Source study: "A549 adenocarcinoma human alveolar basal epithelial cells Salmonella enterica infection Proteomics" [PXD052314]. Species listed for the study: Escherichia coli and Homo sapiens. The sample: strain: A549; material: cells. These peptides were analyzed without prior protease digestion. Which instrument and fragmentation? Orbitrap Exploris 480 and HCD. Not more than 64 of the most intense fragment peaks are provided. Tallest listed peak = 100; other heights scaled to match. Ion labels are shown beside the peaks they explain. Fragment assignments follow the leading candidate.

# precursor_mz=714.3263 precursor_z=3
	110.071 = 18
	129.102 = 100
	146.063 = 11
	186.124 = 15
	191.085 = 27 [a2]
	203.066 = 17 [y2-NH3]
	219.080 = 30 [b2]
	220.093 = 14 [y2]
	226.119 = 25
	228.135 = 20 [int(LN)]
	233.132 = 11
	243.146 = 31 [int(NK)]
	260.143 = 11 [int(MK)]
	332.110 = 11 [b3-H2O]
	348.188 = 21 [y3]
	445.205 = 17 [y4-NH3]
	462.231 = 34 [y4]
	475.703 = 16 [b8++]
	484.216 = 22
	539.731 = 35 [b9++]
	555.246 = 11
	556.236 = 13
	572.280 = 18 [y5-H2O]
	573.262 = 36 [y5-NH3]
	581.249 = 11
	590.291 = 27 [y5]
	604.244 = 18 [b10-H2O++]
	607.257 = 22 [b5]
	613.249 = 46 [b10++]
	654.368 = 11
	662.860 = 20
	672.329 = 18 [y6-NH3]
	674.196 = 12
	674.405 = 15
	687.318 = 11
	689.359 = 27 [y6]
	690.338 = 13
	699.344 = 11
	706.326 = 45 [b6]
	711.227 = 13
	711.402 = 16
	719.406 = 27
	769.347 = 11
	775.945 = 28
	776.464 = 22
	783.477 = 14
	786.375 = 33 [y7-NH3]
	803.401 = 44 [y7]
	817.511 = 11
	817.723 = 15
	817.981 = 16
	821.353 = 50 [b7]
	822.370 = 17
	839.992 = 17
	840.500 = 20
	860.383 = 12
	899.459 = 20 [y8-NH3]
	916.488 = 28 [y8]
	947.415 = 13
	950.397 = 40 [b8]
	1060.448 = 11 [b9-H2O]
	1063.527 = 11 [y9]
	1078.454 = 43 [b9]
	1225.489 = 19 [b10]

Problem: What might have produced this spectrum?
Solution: MSMKEVDEQM[Oxidation]LNVQNKNS
Confidence: 0.99